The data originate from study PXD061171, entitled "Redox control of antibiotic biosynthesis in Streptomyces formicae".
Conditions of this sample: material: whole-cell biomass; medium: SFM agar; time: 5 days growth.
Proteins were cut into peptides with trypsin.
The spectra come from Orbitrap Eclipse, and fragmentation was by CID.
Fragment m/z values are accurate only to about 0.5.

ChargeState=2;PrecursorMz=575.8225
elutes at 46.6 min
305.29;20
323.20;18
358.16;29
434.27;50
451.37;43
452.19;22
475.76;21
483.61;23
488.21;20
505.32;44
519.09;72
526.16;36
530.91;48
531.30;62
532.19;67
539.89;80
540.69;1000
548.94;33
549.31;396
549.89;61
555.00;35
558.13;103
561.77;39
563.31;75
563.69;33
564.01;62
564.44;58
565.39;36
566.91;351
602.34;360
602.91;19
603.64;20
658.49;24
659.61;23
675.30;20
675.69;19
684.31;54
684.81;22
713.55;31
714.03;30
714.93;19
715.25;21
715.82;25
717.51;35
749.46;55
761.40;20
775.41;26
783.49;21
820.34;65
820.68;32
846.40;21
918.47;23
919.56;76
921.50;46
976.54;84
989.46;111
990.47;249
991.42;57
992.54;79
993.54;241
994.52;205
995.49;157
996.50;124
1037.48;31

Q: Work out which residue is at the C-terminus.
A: It is arginine (R).

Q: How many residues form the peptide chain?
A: Length: 8 residues.

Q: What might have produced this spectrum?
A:
1. (tmtpro)-EDSLAVGR [0.99]

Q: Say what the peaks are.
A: b1 (434.27), b2-18 (531.30), b2 (549.31), precursor-18^2 (566.91), y6 (602.34), y7 (717.51), b4 (749.46), b6 (919.56), b7 (976.54)

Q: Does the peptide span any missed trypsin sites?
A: No, none.

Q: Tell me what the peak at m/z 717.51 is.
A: m/z: 717.51 | Ion: y7 | Description: the last 7 residues (DSLAVGR), charge 1+